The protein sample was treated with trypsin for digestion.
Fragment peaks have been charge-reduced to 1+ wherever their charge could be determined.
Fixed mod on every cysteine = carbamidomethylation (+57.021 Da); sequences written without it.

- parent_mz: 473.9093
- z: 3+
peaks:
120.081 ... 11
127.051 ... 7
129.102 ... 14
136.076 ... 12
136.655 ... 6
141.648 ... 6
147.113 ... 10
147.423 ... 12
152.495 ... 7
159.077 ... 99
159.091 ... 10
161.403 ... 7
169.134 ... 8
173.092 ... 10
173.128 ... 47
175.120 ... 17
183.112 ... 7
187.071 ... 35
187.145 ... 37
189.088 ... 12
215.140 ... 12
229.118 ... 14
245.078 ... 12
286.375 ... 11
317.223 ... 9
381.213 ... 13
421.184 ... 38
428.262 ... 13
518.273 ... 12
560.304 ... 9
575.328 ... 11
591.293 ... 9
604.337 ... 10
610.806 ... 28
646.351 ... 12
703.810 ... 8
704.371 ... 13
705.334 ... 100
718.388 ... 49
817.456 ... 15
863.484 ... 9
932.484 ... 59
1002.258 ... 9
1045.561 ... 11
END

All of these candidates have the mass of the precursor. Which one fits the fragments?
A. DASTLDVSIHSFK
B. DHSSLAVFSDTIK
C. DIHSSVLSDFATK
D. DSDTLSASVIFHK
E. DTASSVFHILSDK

Result: A, DASTLDVSIHSFK.

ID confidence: 0.99
Peaks accounted for: 147.113 = y1 +K, 381.213 = y3 +SF, 518.273 = y4 +H, 718.388 = y6 +SI, 817.456 = y7 +V, 932.484 = y8 +D, 1045.561 = y9 +L, 187.071 = b2 +DA, 129.102 = y1-H2O, 159.077 = a2, 120.081 = imm F